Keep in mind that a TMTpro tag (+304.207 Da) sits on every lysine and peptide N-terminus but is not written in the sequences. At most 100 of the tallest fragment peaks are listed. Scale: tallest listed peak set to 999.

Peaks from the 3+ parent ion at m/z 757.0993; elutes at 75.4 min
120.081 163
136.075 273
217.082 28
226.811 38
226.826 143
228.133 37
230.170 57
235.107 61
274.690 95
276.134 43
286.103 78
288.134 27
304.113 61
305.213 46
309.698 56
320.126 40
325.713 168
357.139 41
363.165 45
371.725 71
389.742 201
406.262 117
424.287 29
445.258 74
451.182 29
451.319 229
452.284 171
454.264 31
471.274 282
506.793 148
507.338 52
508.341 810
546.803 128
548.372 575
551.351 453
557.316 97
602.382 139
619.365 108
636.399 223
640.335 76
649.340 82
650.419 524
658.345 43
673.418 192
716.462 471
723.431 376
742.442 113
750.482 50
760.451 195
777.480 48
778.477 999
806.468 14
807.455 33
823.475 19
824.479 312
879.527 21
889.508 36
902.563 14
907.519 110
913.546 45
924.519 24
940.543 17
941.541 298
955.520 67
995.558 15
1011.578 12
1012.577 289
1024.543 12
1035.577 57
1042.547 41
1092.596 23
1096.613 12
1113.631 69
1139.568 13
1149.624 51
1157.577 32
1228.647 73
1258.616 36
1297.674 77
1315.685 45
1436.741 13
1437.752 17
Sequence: TPVASFQGGFASVPAPK
Confidence: secure
Not ruled out: -
Molecular formula: C93[13C]14H167N21[15N]4O28
Explained intensity: 26%
Bond coverage: 12 of 16
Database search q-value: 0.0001
Protein: Probable acetyl-CoA acetyltransferase (Bd2095, Q6MLB9)
Protein positions: 12-28
Taxon: Bdellovibrio bacteriovorus
Stretches of unproven order: P2-V3, F10-A11, S12-V13, P14-A15
Fragment ions: y1+ at 451.319, y2+ at 548.372, y2++ at 274.690, y4+ at 716.462, y6+ at 902.563, b1+ at 406.262, b3+ at 602.382, b4+ at 673.418, b5+ at 760.451, b6+ at 907.519, b7+ at 1035.577, b8+ at 1092.596, b9+ at 1149.624, b5-H2O+ at 742.442, b6-H2O+ at 889.508, b12-H2O+ at 1436.741, a6+ at 879.527, internal GFA at 276.134, internal SFQ at 363.165, immonium F at 120.081, whole tag at 305.213, b12-H2O+ M+1 at 1437.752
Likely interfering peptide: FVVQYATDSMTSQGK, charge 3, m/z 757.40; its peaks: y2+ at 508.341, b2+ at 551.351, y3+ at 636.399, b3+ at 650.419, y4+ at 723.431, b4+ at 778.477, y5+ at 824.479, b5+ at 941.541, y6+ at 955.520, b6+ at 1012.577, y7+ at 1042.547, b7+ at 1113.631, y8+ at 1157.577, b8+ at 1228.647, b9+ at 1315.685

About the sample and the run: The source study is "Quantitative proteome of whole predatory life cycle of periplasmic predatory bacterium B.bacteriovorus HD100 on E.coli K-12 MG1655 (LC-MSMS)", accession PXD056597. This one is from Bdellovibrio bacteriovorus HD100. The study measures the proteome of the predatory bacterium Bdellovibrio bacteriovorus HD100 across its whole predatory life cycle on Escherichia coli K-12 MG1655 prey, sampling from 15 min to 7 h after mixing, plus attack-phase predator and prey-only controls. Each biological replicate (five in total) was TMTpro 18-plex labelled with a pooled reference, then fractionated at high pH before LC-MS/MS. Experimental condition: strain: HD100 and K-12 MG1655; material: cell pellet; genotype: wild type; medium: Ca/HEPES buffer. The peptides result from digestion with trypsin. What were the spectra measured on? Orbitrap Fusion Lumos.